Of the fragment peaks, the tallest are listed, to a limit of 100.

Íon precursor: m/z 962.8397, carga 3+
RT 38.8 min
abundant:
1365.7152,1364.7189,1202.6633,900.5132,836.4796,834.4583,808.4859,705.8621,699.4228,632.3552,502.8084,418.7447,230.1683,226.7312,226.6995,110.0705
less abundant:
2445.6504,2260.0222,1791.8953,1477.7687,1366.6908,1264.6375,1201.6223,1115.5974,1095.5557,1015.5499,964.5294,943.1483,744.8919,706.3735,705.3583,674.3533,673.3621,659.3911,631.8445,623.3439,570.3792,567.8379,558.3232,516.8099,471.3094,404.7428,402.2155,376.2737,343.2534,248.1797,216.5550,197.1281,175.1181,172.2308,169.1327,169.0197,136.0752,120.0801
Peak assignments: 175.1181 (y1 +R), 674.3533 (y5), 900.5132 (y7 +LI), 1015.5499 (y8 +D), 1201.6223 (y10 +SV), 1364.7189 (y11 +Y), 1477.7687 (y12 +I), 343.2534 (b1 +[+229.1629]-I), 471.3094 (b2 +Q), 570.3792 (b3 +V), 699.4228 (b4 +E), 836.4796 (b5 +H), 418.7447 (b5²⁺), 516.8099 (b7²⁺ +PV), 631.8445 (b9²⁺ +TE), 705.3583 (b10²⁺ +M[+15.9949]), 558.3232 (b8-H2O²⁺), 623.3439 (b9-NH3²⁺), 834.4583 (b12-H2O²⁺), 808.4859 (a5), 169.1327 (int(PV-CO)), 197.1281 (int(PV)), 110.0705 (imm. H), 136.0752 (imm. Y), 230.1683 (intact tag), 1365.7152 (y11 iso1)
Candidates:
1. [+229.1629]-IQVEHPVTEM[+15.9949]IYSVDLIEEQIR: 0.99
PTMs: a TMT 6/10/11-plex tag on the N-terminus and oxidation on M10 | Precursor mass error: -2.6 ppm | Neutral mass: 2885.497 Da | Order not fixed by the main ion series: P6-V7, T8-E9, S13-V14, E18-I21

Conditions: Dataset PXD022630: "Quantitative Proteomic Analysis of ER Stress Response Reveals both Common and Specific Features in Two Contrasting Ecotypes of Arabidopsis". The sample comes from Arabidopsis thaliana. Sample details: material: whole seedlings. The enzyme used for digestion was trypsin. Spectra were recorded on Q Exactive using HCD fragmentation.